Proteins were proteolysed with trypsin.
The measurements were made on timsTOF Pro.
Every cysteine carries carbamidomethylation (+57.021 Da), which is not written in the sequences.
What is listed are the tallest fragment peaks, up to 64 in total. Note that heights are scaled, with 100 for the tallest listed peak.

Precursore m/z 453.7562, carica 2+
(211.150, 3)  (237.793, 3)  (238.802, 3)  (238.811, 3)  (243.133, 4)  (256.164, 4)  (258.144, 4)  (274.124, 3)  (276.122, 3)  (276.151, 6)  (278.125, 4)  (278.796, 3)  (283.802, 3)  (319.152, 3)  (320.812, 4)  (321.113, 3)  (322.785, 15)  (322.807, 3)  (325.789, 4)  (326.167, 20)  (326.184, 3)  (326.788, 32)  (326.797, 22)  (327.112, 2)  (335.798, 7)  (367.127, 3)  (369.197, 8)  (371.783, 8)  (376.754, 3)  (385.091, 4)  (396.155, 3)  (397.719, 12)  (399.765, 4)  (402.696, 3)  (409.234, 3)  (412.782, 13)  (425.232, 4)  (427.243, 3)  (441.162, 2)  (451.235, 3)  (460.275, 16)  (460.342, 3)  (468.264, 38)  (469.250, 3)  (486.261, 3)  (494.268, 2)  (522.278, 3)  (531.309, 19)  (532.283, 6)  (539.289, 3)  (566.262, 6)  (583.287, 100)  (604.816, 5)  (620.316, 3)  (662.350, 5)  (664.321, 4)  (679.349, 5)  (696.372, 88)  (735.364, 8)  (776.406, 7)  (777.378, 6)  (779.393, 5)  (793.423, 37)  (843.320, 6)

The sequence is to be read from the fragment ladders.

The precursor m/z of 453.7562 at charge 2+ translates to a neutral mass of 905.498 Da.

y fragments, read from the C-terminus, starting with one water and one proton (19.018):
y 369.197: +350.179 = a gap of unknown composition
y 468.264: +99.067 = V
y 583.287: +115.023 = D
y 696.372: +113.085 = L/I
y 793.423: +97.051 = P
Step from the final y ion to the whole peptide (MH+): 113.08 = L/I

Sequence with mass gaps: LPLDV<350.179>. L stands for leucine or isoleucine, which have the same mass.

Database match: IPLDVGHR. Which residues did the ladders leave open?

350.179 = GHR (calculated 350.181)
The peptide's calculated mass is 905.508 Da.

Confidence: 0.99
Ions assigned: 583.287 -> y5 | 696.372 -> y6 | 468.264 -> y4 | 793.423 -> y7 | 326.167 -> int(PLD) | 369.197 -> y3 | 776.406 -> y7-NH3 | 566.262 -> y5-NH3 | 679.349 -> y6-NH3 | 425.232 -> int(PLDV) | 451.235 -> y4-NH3
Looks chimeric with: EDMAALEK, charge 2, m/z 453.71; its peaks: 276.151 -> y2 | 460.275 -> y4 | 531.309 -> y5 | 662.350 -> y6 | 777.378 -> y7